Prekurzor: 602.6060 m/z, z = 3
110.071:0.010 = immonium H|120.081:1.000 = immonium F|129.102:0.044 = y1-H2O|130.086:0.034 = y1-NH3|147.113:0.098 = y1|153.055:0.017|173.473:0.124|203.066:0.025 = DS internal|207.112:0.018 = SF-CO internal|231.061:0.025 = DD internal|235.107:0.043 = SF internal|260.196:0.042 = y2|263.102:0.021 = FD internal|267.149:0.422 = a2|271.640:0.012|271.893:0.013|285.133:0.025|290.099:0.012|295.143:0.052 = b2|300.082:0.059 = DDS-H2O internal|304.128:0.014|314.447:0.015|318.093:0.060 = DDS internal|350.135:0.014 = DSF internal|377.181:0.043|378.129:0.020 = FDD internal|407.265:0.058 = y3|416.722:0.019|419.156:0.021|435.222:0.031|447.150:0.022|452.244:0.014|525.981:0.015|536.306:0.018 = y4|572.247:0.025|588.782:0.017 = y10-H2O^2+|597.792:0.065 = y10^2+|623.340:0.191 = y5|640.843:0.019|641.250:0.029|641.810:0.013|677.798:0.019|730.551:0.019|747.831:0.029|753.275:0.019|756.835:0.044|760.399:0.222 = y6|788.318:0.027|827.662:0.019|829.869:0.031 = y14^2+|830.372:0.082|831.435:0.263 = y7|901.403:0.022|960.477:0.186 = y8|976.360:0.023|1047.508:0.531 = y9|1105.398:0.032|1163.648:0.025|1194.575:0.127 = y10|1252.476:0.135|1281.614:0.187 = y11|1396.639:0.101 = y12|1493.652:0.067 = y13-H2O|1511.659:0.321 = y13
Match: FFDDSFSEAHSEFLK (99%)
Modified residues: none
Theoretical neutral mass: 1804.7944 Da
Intensity explained: 82%
Protein's organism: Homo sapiens
Measured neutral mass: 1804.796 Da
Order not fixed by the main ion series: none

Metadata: Species of origin: Homo sapiens. Sample conditions: material: B lymphoblastoid cells (EBV-transformed), HLA-DQ8 immunopurified peptides; extract: anti-HLA-DQ immunoaffinity, acid elution. Digestion: none; peptides measured without protease treatment. Note that the instrument was Orbitrap Fusion.